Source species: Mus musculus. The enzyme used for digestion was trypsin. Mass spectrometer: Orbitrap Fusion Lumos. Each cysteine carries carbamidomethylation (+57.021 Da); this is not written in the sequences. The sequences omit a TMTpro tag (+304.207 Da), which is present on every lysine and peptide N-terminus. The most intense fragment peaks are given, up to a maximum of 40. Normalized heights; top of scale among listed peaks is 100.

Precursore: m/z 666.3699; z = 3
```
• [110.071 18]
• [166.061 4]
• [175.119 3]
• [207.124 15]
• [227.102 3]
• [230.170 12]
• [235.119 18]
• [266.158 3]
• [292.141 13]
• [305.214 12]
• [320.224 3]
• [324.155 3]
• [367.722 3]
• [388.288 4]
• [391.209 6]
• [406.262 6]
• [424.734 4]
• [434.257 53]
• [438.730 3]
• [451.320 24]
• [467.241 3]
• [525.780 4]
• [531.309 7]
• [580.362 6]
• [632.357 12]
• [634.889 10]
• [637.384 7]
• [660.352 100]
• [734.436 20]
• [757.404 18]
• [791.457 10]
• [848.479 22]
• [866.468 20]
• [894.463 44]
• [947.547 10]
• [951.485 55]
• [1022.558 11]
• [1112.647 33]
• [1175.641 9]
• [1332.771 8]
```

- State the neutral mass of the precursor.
  The expression (m/z − 1.00728) × 3 evaluates to 1996.088 Da.

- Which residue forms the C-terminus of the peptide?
  Lysine [K].

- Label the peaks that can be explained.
  451.320	y1 +K
580.362	y2 +E
637.384	y3 +G
734.436	y4 +P
367.722	y4(2+)
791.457	y5 +G
848.479	y6 +G
947.547	y7 +V
434.257	b1 +E
531.309	b2 +P
660.352	b3 +E
757.404	b4 +P
894.463	b5 +H
951.485	b6 +G
525.780	b7(2+) +V
438.730	b5-H2O(2+)
467.241	b6-H2O(2+)
406.262	a1
632.357	a3
866.468	a5
207.124	int PH-CO
227.102	int PE
235.119	int PH
292.141	int PHG
324.155	int PEP
391.209	int PHGV
110.071	imm. H
305.214	intact tag

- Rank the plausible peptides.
  1) EPEPHGVVGGPGEK, probability 0.99

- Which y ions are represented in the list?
  y1, y2, y3, y4, y5, y6 and y7.

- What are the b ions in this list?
  b1, b2, b3, b4, b5, b6 and b7.